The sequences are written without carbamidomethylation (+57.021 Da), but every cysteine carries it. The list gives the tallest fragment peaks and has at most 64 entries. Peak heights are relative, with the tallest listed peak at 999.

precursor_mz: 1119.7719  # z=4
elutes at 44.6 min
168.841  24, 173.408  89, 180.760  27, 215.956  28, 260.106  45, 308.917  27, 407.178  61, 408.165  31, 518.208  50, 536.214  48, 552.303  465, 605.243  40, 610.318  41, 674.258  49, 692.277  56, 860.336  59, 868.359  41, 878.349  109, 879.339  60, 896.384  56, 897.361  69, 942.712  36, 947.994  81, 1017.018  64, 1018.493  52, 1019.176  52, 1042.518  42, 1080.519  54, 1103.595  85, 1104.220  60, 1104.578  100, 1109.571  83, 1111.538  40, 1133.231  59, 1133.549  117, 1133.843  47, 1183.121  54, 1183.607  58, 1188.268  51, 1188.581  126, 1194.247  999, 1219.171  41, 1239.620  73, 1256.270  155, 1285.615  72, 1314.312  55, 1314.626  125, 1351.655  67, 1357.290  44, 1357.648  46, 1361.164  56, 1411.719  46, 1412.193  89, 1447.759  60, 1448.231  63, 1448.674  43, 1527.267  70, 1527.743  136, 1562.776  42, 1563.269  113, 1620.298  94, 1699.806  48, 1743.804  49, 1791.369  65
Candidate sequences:
- EFMQSSWPSSANACATNELFSVHGTEYLIDPQSSYPLRR (prob. 0.90)
Mods: only the fixed ones | Cleavages seen: 13 of 38 | Protein match: Uncharacterized protein (FEAC_24340, A0A0D8FRA0) | Position in protein: 533-571 | Taxon: Ferrimicrobium acidiphilum | Neutral mass: 4475.058 Da | Order taken from the database: E1-M3, P8-N12, C14-A15, N17-E18, S21-H23, G24-D30, P31-R39
Peak identities: 1103.60 [y9] | 552.30 [y9^2] | 947.99 [y16^2] | 1109.57 [y19^2] | 1183.12 [y20^2] | 1239.62 [y21^2] | 1361.16 [y23^2] | 1411.72 [y24^2] | 1527.27 [y26^2] | 1018.49 [y26^3] | 1562.78 [y27^2] | 1194.25 [y32^3] | 1256.27 [y33^3] | 1314.31 [y35^3] | 408.17 [b3] | 536.21 [b4] | 518.21 [b4-18] | 605.24 [b5-18] | 692.28 [b6-18] | 878.35 [b7-18] | 879.34 [b7-17] | 260.11 [MQ internal] | 407.18 [FMQ internal] | 1563.27 [y27^2 M+1]

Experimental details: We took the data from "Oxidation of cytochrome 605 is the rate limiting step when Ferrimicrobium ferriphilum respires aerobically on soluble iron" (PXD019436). The origin of the sample is Ferrimicrobium acidiphilum DSM 19497. Sample details: strain: DSM 19497; material: cells. Enzyme used for proteolysis: trypsin. Peptides were fragmented with HCD and the spectra were recorded on Orbitrap Fusion.